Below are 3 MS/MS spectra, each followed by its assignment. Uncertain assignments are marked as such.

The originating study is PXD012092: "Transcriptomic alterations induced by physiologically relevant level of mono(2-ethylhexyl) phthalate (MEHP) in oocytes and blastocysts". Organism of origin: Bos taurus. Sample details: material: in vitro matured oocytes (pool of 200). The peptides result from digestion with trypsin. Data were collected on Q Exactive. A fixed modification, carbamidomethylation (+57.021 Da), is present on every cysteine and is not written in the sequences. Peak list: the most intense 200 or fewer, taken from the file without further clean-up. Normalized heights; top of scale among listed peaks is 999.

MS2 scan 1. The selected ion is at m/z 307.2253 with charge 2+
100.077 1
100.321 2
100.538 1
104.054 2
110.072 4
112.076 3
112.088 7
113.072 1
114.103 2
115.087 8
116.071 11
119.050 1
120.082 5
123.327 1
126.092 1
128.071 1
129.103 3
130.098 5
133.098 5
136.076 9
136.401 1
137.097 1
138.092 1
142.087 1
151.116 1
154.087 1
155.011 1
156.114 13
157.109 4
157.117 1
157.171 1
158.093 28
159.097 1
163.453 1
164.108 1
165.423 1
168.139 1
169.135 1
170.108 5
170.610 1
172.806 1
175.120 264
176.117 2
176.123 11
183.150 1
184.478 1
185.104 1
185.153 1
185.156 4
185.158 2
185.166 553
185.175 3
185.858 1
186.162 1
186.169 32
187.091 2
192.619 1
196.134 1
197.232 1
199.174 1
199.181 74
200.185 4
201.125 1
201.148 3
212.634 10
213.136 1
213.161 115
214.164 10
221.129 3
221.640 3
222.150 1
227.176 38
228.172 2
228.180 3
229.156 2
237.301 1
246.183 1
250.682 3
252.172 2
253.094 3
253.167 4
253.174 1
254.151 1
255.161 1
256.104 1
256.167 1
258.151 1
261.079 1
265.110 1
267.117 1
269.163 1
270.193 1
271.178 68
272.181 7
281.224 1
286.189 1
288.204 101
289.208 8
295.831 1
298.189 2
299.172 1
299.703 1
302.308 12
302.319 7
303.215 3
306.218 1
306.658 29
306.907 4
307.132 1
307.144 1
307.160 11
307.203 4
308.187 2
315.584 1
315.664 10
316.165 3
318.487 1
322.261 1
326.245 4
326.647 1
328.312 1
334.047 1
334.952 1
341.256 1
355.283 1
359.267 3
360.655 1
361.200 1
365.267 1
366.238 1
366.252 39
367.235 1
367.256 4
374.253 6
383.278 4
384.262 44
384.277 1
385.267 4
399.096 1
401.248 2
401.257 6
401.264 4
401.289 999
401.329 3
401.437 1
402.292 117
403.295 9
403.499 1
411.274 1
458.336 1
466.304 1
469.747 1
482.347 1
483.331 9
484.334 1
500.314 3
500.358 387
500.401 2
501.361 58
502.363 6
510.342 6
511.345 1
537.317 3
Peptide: none found

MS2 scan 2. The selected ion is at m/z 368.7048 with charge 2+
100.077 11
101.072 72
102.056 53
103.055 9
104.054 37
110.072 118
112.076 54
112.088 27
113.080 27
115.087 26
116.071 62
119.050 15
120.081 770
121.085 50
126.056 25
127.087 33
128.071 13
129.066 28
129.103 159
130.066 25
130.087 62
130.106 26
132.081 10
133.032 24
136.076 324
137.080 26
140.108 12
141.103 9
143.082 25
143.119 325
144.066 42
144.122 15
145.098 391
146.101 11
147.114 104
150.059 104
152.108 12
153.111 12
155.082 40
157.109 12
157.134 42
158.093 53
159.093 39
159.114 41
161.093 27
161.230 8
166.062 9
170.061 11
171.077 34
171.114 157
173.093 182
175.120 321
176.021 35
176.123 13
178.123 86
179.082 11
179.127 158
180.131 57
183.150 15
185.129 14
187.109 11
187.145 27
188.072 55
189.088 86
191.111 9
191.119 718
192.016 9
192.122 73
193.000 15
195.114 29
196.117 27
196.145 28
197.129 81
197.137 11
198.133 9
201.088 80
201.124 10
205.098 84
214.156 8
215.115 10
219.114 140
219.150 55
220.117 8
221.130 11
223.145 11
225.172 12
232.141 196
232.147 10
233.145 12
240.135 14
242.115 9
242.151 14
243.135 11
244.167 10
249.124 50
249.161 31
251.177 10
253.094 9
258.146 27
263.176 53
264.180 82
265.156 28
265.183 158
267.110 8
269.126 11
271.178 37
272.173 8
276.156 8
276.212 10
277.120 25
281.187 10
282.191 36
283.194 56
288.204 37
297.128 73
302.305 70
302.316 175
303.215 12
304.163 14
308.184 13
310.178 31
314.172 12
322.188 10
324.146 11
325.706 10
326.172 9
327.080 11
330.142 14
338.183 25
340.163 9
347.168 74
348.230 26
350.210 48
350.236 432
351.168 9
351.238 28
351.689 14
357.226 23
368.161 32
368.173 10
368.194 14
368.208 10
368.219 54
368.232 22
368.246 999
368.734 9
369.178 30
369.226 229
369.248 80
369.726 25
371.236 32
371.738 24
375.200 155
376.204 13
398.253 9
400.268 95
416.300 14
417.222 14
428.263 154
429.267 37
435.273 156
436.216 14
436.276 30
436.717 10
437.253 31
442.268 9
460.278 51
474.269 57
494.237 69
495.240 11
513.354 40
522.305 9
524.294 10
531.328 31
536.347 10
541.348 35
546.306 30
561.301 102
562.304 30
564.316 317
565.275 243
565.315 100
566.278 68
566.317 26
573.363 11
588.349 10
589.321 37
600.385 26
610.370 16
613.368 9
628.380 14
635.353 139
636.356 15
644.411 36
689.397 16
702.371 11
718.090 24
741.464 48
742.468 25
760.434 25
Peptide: no peptide assigned

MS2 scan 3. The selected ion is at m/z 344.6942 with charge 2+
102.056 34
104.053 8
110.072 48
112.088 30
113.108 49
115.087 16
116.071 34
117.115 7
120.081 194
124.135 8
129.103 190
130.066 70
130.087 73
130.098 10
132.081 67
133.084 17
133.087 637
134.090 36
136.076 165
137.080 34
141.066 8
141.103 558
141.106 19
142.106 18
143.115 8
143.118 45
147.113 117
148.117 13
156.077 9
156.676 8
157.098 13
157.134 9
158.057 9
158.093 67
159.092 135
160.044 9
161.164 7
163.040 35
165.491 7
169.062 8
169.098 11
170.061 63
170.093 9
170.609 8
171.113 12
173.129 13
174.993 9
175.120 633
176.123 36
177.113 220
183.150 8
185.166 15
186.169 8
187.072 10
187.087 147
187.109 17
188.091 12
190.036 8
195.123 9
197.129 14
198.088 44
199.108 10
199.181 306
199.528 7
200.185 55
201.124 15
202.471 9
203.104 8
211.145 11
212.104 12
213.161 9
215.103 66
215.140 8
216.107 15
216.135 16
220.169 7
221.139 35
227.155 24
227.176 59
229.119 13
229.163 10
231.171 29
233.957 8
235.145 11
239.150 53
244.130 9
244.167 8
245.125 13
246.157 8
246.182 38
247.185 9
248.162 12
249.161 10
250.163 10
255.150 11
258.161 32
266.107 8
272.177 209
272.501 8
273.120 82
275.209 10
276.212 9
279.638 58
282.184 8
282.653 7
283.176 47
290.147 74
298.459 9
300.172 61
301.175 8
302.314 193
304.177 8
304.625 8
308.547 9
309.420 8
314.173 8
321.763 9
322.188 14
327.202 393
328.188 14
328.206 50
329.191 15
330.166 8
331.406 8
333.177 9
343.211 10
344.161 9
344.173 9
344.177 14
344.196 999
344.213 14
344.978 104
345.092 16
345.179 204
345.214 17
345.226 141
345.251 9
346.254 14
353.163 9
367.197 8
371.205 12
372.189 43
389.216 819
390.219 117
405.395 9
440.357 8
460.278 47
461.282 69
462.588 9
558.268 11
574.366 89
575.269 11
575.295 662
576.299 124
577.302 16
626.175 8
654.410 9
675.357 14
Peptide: no reliable match